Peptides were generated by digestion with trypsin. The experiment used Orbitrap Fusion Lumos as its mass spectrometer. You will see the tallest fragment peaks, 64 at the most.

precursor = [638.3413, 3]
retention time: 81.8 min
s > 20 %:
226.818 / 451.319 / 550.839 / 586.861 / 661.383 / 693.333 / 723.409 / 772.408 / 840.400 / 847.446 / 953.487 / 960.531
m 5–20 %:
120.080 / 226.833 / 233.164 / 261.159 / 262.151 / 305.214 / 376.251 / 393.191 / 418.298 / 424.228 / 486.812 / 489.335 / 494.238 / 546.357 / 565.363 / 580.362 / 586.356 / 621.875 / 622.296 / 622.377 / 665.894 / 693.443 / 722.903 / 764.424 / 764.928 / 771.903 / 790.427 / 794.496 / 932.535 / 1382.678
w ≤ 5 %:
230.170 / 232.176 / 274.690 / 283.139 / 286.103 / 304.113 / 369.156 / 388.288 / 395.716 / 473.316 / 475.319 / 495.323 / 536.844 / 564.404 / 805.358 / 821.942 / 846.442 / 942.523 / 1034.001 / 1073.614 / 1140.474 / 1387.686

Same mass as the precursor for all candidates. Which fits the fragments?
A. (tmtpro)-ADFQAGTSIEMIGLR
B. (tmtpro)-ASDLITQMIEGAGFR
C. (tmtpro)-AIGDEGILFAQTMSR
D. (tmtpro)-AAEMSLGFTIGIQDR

Selected: C, (tmtpro)-AIGDEGILFAQTMSR.

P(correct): 0.99
Peak labels: [(120.080, "immonium F"), (233.164, "LF-CO internal"), (261.159, "LF internal"), (262.151, "y2"), (305.214, "cleaved tag"), (376.251, "b1"), (393.191, "y3"), (489.335, "b2"), (494.238, "y4"), (546.357, "b3"), (622.296, "y5"), (661.383, "b4"), (693.333, "y6"), (772.408, "b5-H2O"), (790.427, "b5"), (840.400, "y7"), (847.446, "b6"), (932.535, "a7"), (942.523, "b7-H2O"), (953.487, "y8"), (960.531, "b7"), (1073.614, "b8")]